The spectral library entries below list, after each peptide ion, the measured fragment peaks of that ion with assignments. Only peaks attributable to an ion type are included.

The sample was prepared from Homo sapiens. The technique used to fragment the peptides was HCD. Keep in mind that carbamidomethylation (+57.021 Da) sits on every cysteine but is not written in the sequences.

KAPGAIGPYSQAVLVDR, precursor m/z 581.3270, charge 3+
```
101.071		31 = immonium Q
136.076		100 = immonium Y
175.119		85 = y1
200.140		28 = b2
226.118		33 = int. APG
290.147		26 = y2
339.202		23 = int. PGAI
389.216		45 = y3
502.298		97 = y4
538.335		15 = b6
595.356		45 = b7
601.367		82 = y5
672.405		81 = y6
800.461		21 = y7
855.477		20 = b9
887.492		24 = y8
```
Chance of being right: 99%